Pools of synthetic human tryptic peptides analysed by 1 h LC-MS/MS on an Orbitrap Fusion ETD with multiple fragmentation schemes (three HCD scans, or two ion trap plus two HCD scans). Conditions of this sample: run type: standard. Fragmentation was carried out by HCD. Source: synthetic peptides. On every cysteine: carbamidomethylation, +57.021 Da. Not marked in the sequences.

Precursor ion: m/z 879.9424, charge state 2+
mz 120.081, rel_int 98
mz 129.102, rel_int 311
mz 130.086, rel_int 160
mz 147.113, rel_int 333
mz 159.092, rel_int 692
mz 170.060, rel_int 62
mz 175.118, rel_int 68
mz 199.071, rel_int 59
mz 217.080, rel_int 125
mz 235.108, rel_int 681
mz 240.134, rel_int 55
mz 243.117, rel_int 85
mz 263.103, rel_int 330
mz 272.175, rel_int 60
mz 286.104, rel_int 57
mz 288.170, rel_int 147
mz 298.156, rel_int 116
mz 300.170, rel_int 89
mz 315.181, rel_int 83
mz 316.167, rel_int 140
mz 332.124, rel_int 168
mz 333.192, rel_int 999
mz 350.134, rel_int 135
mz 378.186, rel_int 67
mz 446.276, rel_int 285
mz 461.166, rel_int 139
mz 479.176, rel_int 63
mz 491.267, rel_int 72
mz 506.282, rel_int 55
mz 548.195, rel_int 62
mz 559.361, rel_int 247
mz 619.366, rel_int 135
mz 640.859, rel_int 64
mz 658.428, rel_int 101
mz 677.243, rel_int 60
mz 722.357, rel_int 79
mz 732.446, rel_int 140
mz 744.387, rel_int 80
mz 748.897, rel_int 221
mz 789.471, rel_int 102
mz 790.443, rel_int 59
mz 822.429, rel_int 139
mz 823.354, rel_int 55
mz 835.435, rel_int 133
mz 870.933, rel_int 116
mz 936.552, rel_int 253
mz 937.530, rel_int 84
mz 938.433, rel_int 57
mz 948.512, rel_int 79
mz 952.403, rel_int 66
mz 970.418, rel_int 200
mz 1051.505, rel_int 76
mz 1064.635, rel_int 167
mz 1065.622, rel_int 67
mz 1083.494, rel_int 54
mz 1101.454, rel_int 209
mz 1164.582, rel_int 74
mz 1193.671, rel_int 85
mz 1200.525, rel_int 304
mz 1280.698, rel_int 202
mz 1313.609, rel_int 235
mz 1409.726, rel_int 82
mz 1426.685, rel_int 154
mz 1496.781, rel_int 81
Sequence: DFSESEKFMVLLWK
Confidence: near certain
Modified residues: none
Molecular formula: C83H123N17O23S
Monoisotopic mass: 1757.8698 Da
Mass error: +0.2 ppm
Explained intensity: 80%
Residues whose order the peaks leave open: none
Peaks accounted for: immonium F 120.08 | y1-H2O 129.10 | y1-NH3 130.09 | y1 147.11 | immonium W 159.09 | internal SE-H2O 199.07 | internal SE 217.08 | a2 235.11 | b2 263.10 | internal LW-CO 272.18 | internal LW 300.17 | y2-H2O 315.18 | y2-NH3 316.17 | b3-H2O 332.12 | y2 333.19 | b3 350.13 | internal FMV 378.19 | y3 446.28 | b4-H2O 461.17 | b4 479.18 | internal FMVL 491.27 | internal KFMV 506.28 | b5-H2O 548.20 | y4 559.36 | y10++ 640.86 | y5 658.43 | b6-H2O 677.24 | y12++ 748.90 | y6 789.47 | y13++ 822.43 | b7 823.35 | precursor-H2O++ 870.93 | b8-H2O 952.40 | b8 970.42 | y8 1064.64 | b9 1101.45 | y9 1193.67 | b10 1200.53 | y10 1280.70 | b11 1313.61 | b12 1426.69 | y12 1496.78